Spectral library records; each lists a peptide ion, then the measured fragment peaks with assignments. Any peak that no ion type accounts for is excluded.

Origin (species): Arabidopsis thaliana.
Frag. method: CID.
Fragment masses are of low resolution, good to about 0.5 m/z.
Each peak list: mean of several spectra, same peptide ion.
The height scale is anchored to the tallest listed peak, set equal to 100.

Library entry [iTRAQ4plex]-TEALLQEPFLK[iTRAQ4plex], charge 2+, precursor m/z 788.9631
pk 1331.8 7 "y_10"
pk 1287.7 11 "b_10 iso1"
pk 1286.8 14 "b_10"
pk 1203.8 7 "y_9 iso1"
pk 1202.7 13 "y_9"
pk 1173.6 6 "b_9"
pk 1132.7 9 "y_8 iso1"
pk 1131.7 16 "y_8"
pk 1019.6 25 "y_7 iso1"
pk 1018.6 52 "y_7"
pk 930.6 25 "b_7 iso1"
pk 929.5 75 "b_7"
pk 906.5 15 "y_6 iso1"
pk 905.6 37 "y_6"
pk 889.6 11 "y_6-NH3 iso1"
pk 888.6 31 "y_6-NH3"
pk 887.6 12 "y_6-H2O"
pk 801.5 7 "b_6 iso1"
pk 800.5 21 "b_6"
pk 779.8 47 "parent-H2O++"
pk 778.7 22 "y_5 iso1"
pk 777.5 38 "y_5"
pk 759.5 23 "y_5-H2O"
pk 673.5 12 "b_5 iso1"
pk 672.5 53 "b_5"
pk 649.5 24 "y_4 iso1"
pk 648.5 100 "y_4"
pk 560.3 14 "b_4 iso1"
pk 559.4 73 "b_4"
pk 531.3 10 "a_4"
pk 447.3 6 "b_3 iso1"
pk 446.3 32 "b_3"
pk 404.4 9 "y_2"
pk 375.4 7 "b_2"
pk 291.3 12 "y_1"
Match confidence: 0.99

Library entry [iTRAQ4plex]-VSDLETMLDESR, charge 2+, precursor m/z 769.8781
pk 1296.6 34 "y_11 iso1"
pk 1295.6 52 "y_11"
pk 1277.6 16 "b_10 or y_11-H2O"
pk 1209.6 8 "y_10 iso1"
pk 1208.6 13 "y_10"
pk 1149.6 19 "b_9 iso1"
pk 1148.6 27 "b_9"
pk 1120.5 8 "a_9"
pk 1094.5 50 "y_9 iso1"
pk 1093.5 100 "y_9"
pk 1033.5 13 "b_8"
pk 981.5 26 "y_8 iso1"
pk 980.4 45 "y_8"
pk 920.5 13 "b_7"
pk 902.5 16 "b_7-H2O"
pk 852.4 22 "y_7 iso1"
pk 851.5 54 "y_7"
pk 789.5 11 "b_6"
pk 761.1 83 "parent-H2O++"
pk 750.4 20 "y_6"
pk 689.4 13 "b_5 iso1"
pk 688.4 43 "b_5"
pk 619.4 16 "y_5"
pk 559.4 23 "b_4"
pk 506.3 15 "y_4"
pk 447.3 16 "b_3 iso1"
pk 446.3 92 "b_3"
pk 391.3 24 "y_3"
pk 262.3 14 "y_2"
Match confidence: 0.99